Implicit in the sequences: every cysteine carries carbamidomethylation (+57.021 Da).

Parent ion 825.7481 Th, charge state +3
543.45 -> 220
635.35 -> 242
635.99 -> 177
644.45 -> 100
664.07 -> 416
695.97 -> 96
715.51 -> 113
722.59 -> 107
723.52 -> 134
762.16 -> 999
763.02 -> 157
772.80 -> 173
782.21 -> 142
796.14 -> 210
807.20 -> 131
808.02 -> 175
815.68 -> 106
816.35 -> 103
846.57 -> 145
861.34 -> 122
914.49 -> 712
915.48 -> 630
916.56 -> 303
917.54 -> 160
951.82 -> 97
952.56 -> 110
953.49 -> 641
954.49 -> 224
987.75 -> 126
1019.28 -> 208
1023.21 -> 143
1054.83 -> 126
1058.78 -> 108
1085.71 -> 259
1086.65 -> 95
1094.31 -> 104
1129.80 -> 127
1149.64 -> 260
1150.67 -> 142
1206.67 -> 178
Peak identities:
m/z 762.16: y18 2+
m/z 953.49: b11
m/z 664.07: y16 2+
m/z 1149.64: b13
m/z 1085.71: y13
m/z 635.35: y15 2+
m/z 954.49: b11 isotope
m/z 543.45: y13 2+
m/z 1019.28: y23 2+
m/z 1206.67: b14
m/z 917.54: y11
m/z 846.57: y10
m/z 1023.21: b24 2+
m/z 1150.67: b13 isotope
m/z 1129.80: b27 2+
m/z 1054.83: y24 2+
m/z 987.75: b23 2+
m/z 715.51: y9
m/z 1058.78: b25 2+
m/z 815.68: b19 2+
m/z 1094.31: b26 2+
m/z 644.45: y8
m/z 695.97: b16 2+
m/z 1086.65: y13 isotope
Potential peptides:
- N(-17.03)GAAAAGDKDVPVGPSPAAMAAAAAAAAK 70%

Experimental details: Sample source (organism): Chlamydomonas reinhardtii. Sample conditions: run type: fraction series; strain: UTEX 2337 (cell wall-less); material: whole cells; extract: nuclear extract (CelLytic PN kit); method: size exclusion fractionation (BioSep-SEC-s4000), Orbitrap Fusion; fraction: 27. Digest: trypsin. MS2 resolution: low (0.5 m/z tolerance).